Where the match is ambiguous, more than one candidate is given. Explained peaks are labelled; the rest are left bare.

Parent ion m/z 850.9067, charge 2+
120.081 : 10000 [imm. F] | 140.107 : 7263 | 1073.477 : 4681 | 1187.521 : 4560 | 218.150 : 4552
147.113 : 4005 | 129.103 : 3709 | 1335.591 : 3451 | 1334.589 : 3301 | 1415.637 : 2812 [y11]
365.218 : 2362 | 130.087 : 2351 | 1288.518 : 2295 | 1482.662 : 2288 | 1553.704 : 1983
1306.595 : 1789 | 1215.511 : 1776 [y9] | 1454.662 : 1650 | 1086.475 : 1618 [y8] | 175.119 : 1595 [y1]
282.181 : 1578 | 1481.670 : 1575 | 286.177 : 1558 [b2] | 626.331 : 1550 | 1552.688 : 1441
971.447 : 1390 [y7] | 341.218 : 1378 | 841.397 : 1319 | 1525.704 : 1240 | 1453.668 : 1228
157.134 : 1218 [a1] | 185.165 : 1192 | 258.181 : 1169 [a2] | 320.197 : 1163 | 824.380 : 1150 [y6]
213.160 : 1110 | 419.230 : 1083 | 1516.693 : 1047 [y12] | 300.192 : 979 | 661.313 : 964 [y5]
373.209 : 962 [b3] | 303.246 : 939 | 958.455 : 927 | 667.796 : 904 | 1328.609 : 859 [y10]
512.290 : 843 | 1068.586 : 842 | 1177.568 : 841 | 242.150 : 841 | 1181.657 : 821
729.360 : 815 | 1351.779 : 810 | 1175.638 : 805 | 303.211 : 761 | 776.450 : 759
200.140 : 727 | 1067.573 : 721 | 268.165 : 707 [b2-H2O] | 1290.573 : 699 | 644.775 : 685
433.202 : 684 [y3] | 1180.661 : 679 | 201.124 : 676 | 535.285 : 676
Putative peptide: K[Propionyl]TSLEDFYLDEER
Certainty: 85%
PTMs: propionylation on K1 | Calculated monoisotopic mass: 1699.7941 Da | Cleavages seen: 10 of 12 | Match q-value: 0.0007 | Precursor neutral mass: 1699.799 Da | Residues whose order the peaks leave open: L9-D10

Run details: The sample was prepared from Homo sapiens. The sample: strain: U2OS; material: cells (histone gel bands from total extract). The proteins underwent trypsin digestion. Which instrument and fragmentation? Q Exactive HF and HCD.